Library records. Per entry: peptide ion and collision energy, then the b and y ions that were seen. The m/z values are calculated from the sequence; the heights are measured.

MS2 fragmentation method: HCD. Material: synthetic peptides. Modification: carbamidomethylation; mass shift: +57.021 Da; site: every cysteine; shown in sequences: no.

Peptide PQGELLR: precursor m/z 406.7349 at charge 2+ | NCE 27
  mz 175.119; height 15; annotation y1
  mz 226.119; height 32; annotation b2
  mz 288.203; height 4; annotation y2
  mz 358.208; height 7; annotation y6²⁺
  mz 401.287; height 5; annotation y3
  mz 587.351; height 100; annotation y5
  mz 715.410; height 69; annotation y6

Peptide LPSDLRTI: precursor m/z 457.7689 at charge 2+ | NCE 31
  mz 132.102; height 4; annotation y1
  mz 211.144; height 6; annotation b2
  mz 233.150; height 2; annotation y2
  mz 389.251; height 6; annotation y3
  mz 392.222; height 3; annotation b7²⁺
  mz 401.227; height 100; annotation y7²⁺
  mz 502.335; height 48; annotation y4
  mz 617.362; height 22; annotation y5
  mz 704.394; height 83; annotation y6
  mz 801.446; height 42; annotation y7

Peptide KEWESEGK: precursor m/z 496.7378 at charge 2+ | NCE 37
  mz 147.113; height 100; annotation y1
  mz 204.134; height 49; annotation y2
  mz 258.145; height 22; annotation b2
  mz 420.209; height 32; annotation y4
  mz 735.331; height 40; annotation y6
  mz 846.363; height 14; annotation b7
  mz 864.373; height 34; annotation y7

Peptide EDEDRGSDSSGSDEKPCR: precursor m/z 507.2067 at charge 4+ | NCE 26
  mz 245.077; height 5; annotation b2
  mz 316.812; height 3; annotation y8³⁺
  mz 345.174; height 17; annotation y5²⁺
  mz 345.822; height 8; annotation y9³⁺
  mz 374.833; height 13; annotation y10³⁺
  mz 402.687; height 4; annotation y6²⁺
  mz 432.202; height 22; annotation y3
  mz 446.203; height 16; annotation y7²⁺
  mz 474.714; height 100; annotation y8²⁺
  mz 513.227; height 15; annotation y14³⁺
  mz 518.230; height 86; annotation y9²⁺
  mz 551.569; height 37; annotation y15³⁺
  mz 560.297; height 4; annotation y4
  mz 561.746; height 69; annotation y10²⁺
  mz 594.583; height 48; annotation y16³⁺
  mz 619.259; height 41; annotation y11²⁺
  mz 632.926; height 20; annotation y17³⁺

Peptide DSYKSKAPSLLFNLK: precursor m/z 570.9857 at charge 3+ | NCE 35
  mz 147.113; height 70; annotation y1
  mz 203.066; height 31; annotation b2
  mz 260.197; height 36; annotation y2
  mz 261.158; height 7; annotation y4²⁺
  mz 317.700; height 6; annotation y5²⁺
  mz 366.130; height 6; annotation b3
  mz 374.240; height 47; annotation y3
  mz 374.242; height 47; annotation y6²⁺
  mz 390.698; height 21; annotation b7²⁺
  mz 439.224; height 10; annotation b8²⁺
  mz 466.284; height 100; annotation y8²⁺
  mz 482.740; height 9; annotation b9²⁺
  mz 494.225; height 9; annotation b4
  mz 501.803; height 7; annotation y9²⁺
  mz 521.308; height 77; annotation y4
  mz 539.282; height 11; annotation b10²⁺
  mz 565.850; height 4; annotation y10²⁺
  mz 581.257; height 16; annotation b5
  mz 595.824; height 8; annotation b11²⁺
  mz 609.366; height 12; annotation y11²⁺
  mz 634.392; height 87; annotation y5
  mz 669.359; height 6; annotation b12²⁺
  mz 673.414; height 27; annotation y12²⁺
  mz 709.352; height 23; annotation b6
  mz 726.380; height 10; annotation b13²⁺
  mz 747.476; height 51; annotation y6
  mz 754.945; height 9; annotation y13²⁺
  mz 780.389; height 35; annotation b7
  mz 834.508; height 72; annotation y7
  mz 931.561; height 58; annotation y8
  mz 1002.598; height 14; annotation y9
  mz 1217.725; height 5; annotation y11

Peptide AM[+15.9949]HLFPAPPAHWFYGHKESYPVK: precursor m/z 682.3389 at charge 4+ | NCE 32
  mz 147.113; height 56; annotation y1
  mz 219.080; height 10; annotation b2
  mz 343.234; height 39; annotation y3
  mz 356.139; height 29; annotation b3
  mz 357.176; height 12; annotation b6²⁺
  mz 392.694; height 8; annotation b7²⁺
  mz 441.221; height 23; annotation b8²⁺
  mz 469.223; height 42; annotation b4
  mz 494.267; height 12; annotation y8²⁺
  mz 559.944; height 15; annotation y13³⁺
  mz 615.974; height 21; annotation y15³⁺
  mz 616.291; height 71; annotation b5
  mz 648.325; height 100; annotation y16³⁺
  mz 677.843; height 11; annotation y11²⁺
  mz 704.355; height 17; annotation y18³⁺
  mz 713.344; height 12; annotation b6
  mz 722.372; height 23; annotation y6
  mz 753.378; height 20; annotation y19³⁺
  mz 760.369; height 10; annotation b13²⁺
  mz 770.883; height 11; annotation y12²⁺
  mz 784.381; height 37; annotation b7
  mz 839.412; height 22; annotation y13²⁺
  mz 874.931; height 20; annotation y14²⁺
  mz 923.457; height 69; annotation y15²⁺
  mz 971.984; height 74; annotation y16²⁺
  mz 1207.611; height 9; annotation y10

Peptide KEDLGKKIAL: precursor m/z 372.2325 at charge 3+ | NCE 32
  mz 132.102; height 100; annotation y1
  mz 203.139; height 34; annotation y2
  mz 258.145; height 5; annotation b2
  mz 286.710; height 2; annotation y5²⁺
  mz 315.221; height 17; annotation y6²⁺
  mz 316.223; height 4; annotation y3
  mz 371.763; height 31; annotation y7²⁺
  mz 373.172; height 38; annotation b3
  mz 400.237; height 8; annotation b7²⁺
  mz 429.276; height 8; annotation y8²⁺
  mz 444.318; height 24; annotation y4
  mz 456.779; height 5; annotation b8²⁺
  mz 486.256; height 4; annotation b4
  mz 492.298; height 4; annotation b9²⁺
  mz 493.798; height 12; annotation y9²⁺
  mz 543.277; height 9; annotation b5
  mz 572.413; height 9; annotation y5
  mz 629.434; height 26; annotation y6
  mz 671.372; height 16; annotation b6
  mz 742.519; height 1; annotation y7
  mz 799.467; height 3; annotation b7

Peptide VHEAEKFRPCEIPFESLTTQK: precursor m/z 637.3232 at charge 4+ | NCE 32
  mz 147.113; height 19; annotation y1
  mz 237.135; height 52; annotation b2
  mz 275.171; height 12; annotation y2
  mz 366.177; height 21; annotation b3
  mz 376.219; height 25; annotation y3
  mz 437.214; height 6; annotation b4
  mz 461.887; height 24; annotation b11³⁺
  mz 477.267; height 52; annotation y4
  mz 499.264; height 4; annotation b8²⁺
  mz 499.582; height 18; annotation b12³⁺
  mz 525.777; height 33; annotation y9²⁺
  mz 531.933; height 7; annotation b13³⁺
  mz 566.257; height 10; annotation b5
  mz 590.351; height 20; annotation y5
  mz 677.383; height 59; annotation y6
  mz 692.327; height 96; annotation b11²⁺
  mz 694.352; height 6; annotation b6
  mz 748.869; height 100; annotation b12²⁺
  mz 797.396; height 11; annotation b13²⁺
  mz 806.425; height 58; annotation y7
  mz 870.930; height 22; annotation b14²⁺
  mz 935.451; height 10; annotation b15²⁺
  mz 953.494; height 21; annotation y8
  mz 978.967; height 6; annotation b16²⁺
  mz 997.521; height 5; annotation b8
  mz 1050.547; height 26; annotation y9